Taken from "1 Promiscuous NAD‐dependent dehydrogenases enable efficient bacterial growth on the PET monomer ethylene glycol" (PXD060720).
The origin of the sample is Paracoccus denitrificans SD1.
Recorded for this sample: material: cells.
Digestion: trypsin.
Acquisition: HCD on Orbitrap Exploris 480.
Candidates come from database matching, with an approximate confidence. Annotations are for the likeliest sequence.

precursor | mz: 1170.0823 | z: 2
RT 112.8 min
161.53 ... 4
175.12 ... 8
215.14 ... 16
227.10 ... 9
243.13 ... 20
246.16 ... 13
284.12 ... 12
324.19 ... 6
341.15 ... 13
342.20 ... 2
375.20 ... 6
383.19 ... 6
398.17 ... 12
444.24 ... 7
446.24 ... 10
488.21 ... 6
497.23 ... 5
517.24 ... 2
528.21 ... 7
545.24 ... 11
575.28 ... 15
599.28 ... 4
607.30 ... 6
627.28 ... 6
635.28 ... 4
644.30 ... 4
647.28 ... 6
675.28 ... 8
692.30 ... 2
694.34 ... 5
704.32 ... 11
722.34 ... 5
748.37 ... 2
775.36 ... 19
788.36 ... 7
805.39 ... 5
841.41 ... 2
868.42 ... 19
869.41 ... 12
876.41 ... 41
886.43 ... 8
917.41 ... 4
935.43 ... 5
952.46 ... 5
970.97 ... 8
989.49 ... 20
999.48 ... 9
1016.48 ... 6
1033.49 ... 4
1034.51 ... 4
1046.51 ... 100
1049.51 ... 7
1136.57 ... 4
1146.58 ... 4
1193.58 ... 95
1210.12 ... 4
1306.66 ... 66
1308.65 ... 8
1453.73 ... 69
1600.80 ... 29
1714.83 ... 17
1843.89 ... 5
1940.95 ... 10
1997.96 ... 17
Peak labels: y1 = 175.12, y2 = 246.16, y3 = 375.20, y4 = 446.24, y5 = 575.28, y6 = 704.32, y7 = 775.36, y8 = 876.41, y9 = 989.49, y10 = 1046.51, y11 = 1193.58, y12 = 1306.66, y13 = 1453.73, y14 = 1600.80, y15 = 1714.83, y16 = 1843.89, y17 = 1940.95, y17++ = 970.97, y18 = 1997.96, y18++ = 999.48, b2 = 243.13, b3 = 342.20, b8 = 886.43, b9 = 1033.49, b10 = 1146.58, b3-H2O = 324.19, b6-H2O = 607.30, b7-NH3 = 722.34, b8-H2O = 868.42, b8-NH3 = 869.41, b9-NH3 = 1016.48, a2 = 215.14, internal-PE = 227.10, internal-GPE = 284.12, internal-PEN = 341.15, internal-VGPE = 383.19, internal-GPEN = 398.17, internal-PENF = 488.21, internal-PENFF = 635.28, internal-PENFFL = 748.37
Possible sequences:
- ELVGPENFFLFGLTAEEAEAR (0.99)
Modifications: none
Elemental formula: C107H159N25O34
Calculated mass: 2338.1481 Da
Matched intensity: 85%
Bonds covered: 19 of 20
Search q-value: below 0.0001
From protein: Alpha-1,4 glucan phosphorylase (Pden_4429, A1BAE9)
Species: Paracoccus denitrificans